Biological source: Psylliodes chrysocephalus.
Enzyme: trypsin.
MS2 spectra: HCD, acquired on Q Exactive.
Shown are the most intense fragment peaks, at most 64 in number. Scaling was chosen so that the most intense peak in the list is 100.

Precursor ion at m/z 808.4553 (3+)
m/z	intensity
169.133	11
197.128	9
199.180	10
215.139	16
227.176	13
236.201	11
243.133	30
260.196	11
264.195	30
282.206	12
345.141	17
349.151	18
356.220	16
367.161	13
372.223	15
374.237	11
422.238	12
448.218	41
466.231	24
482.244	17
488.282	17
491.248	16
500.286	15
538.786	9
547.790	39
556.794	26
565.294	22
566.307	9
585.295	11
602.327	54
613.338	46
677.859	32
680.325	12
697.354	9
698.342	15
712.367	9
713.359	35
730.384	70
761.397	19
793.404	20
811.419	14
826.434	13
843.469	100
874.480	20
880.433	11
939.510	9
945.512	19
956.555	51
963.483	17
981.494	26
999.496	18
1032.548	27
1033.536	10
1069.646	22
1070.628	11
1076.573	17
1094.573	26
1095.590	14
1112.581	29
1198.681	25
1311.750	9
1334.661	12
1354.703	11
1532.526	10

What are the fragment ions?
y2 +IK: 260.196
y3 +N: 374.237
y4 +N: 488.282
y5 +N: 602.327
y6 +Q: 730.384
y7 +L: 843.469
y7^2+: 422.238
y8 +L: 956.555
y9 +L: 1069.646
y10 +E: 1198.681
y11 +I: 1311.750
b7: 698.342
b8 +L: 811.419
b10 +ST: 999.496
b11 +L: 1112.581
b13 +IE: 1354.703
y5-NH3: 585.295
y6-NH3: 713.359
y7-NH3: 826.434
b4-H2O: 367.161
b5-H2O: 466.231
b6-H2O: 565.294
b7-H2O: 680.325
b8-H2O: 793.404
b9-H2O: 880.433
b10-H2O: 981.494
b11-H2O: 1094.573
int TL-H2O: 197.128
int LI-CO: 199.180
int TL: 215.139
int LI: 227.176
int IE: 243.133
int LIE: 356.220

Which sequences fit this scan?
1. EPASVVDLSTLIELLLQNNNIK, 0.99